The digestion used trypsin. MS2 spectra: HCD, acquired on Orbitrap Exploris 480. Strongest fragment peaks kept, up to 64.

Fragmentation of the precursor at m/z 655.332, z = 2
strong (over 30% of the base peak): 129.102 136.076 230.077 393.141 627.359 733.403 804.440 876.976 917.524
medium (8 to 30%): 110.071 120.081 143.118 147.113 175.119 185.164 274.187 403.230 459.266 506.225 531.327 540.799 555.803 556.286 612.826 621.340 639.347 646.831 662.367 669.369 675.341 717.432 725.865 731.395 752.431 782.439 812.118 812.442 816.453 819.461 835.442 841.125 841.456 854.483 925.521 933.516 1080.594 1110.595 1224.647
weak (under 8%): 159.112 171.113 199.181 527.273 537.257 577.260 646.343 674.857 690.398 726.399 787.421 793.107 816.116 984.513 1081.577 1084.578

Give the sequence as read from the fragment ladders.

Converting the precursor at m/z 655.332 (2+) to neutral mass gives 1308.649 Da.

The y series goes from the C-terminus, and its starting value is water plus a proton (19.018):
y1 175.119: +156.101 = R
y2 274.187: +99.068 = V
y3 403.230: +129.043 = E
y4 531.327: +128.097 = K
y5 662.367: +131.040 = M
y6 733.403: +71.036 = A
y7 804.440: +71.037 = A
y8 917.524: +113.084 = L/I
y9 1080.594: +163.070 = Y
From the last y ion to the intact peptide (MH+): 229.06 = a gap consistent with D + N

b ions, from the N-terminus, starting at a proton (1.007):
b2 230.077: +229.070 = a gap consistent with D + N
b3 393.141: +163.064 = Y
b4 506.225: +113.084 = L/I
b5 577.260: +71.035 = A

Partial sequence: [229.070 Da]YLAAMKEVR. Leu and Ile weigh the same, so both are written L.

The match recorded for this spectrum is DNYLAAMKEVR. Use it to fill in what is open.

DN accounts for the 229.070 gap (calc. 229.070).
Its calculated mass is 1308.650 Da, and the precursor gives 1308.649.

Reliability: 99%
Assigned peaks: 804.440 [y(7)]; 230.077 [b(2)]; 733.403 [y(6)]; 917.524 [y(8)]; 393.141 [b(3)]; 136.076 [immonium Y]; 175.119 [y(1)]; 662.367 [y(5)]; 274.187 [y(2)]; 540.799 [y(9)++]; 1080.594 [y(9)]; 531.327 [y(4)]; 459.266 [y(8)++]; 403.230 [y(3)]; 506.225 [b(4)]; 577.260 [b(5)]; 787.421 [y(7)-NH3]
Likely co-fragmented peptide: VSGPSGSRDLTIIINGQAHSVKVER (4+), giving 854.483 [y(7)]; 925.521 [y(8)]; 1110.595 [y(10)]; 1224.647 [y(11)]